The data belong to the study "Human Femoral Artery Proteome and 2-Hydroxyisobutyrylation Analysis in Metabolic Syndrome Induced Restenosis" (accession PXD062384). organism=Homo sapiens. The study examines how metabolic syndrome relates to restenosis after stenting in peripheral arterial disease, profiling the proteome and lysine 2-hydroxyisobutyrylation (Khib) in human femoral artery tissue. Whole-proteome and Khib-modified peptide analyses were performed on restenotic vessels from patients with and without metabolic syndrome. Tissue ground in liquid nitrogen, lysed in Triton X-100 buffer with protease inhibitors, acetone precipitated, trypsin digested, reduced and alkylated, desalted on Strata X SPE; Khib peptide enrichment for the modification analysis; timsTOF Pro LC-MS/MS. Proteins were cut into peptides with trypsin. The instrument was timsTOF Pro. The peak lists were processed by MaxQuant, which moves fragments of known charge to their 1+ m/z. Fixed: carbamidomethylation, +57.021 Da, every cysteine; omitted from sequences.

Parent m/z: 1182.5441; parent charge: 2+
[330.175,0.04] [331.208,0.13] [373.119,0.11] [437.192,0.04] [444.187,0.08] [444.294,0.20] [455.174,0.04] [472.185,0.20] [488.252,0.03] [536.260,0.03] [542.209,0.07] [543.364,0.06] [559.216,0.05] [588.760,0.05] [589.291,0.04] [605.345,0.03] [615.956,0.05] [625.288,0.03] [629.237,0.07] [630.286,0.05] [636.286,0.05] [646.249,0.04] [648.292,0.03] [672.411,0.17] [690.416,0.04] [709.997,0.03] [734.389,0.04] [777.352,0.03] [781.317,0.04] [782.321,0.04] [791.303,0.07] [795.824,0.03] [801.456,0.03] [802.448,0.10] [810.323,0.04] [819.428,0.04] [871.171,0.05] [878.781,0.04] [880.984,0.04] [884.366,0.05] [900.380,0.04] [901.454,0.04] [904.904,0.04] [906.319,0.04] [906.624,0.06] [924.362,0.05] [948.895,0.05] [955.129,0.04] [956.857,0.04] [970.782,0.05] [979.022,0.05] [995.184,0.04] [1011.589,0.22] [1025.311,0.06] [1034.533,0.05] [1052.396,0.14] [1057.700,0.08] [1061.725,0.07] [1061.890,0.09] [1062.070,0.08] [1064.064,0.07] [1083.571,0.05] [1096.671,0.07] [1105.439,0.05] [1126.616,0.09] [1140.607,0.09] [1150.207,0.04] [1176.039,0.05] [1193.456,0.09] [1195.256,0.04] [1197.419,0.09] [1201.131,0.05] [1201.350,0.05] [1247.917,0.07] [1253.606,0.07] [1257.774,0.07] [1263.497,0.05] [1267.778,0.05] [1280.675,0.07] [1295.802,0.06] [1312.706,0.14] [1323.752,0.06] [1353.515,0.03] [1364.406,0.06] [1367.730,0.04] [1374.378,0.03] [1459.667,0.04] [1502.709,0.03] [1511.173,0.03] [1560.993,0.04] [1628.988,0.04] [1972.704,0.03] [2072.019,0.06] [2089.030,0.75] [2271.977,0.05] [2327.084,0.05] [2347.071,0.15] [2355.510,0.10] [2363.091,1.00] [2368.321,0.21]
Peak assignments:
y3 +VGR 331.21
y4 +I 444.29
y5 +V 543.36
y6 +E 672.41
y7 +E 801.46
y9 +PL 1011.59
y10 +D 1126.62
y11 +W 1312.71
y18 2089.03
b3 +DCP 373.12
b4 +V 472.19
b5 +S 559.22
b6 +S 646.25
b9 +YNE 1052.40
b11 +WD 1353.52
y18-NH3 2072.02
b7-H2O 791.30
b8-NH3 906.32
Proposed sequence: DCPVSSYNEWDPLEEVIVGR
Certainty: very strong, 99%
Precursor error: -0.1 ppm
Explained intensity: 32%
Cleavages seen: 13 of 19
Species: Homo sapiens
Observed mass: 2363.074 Da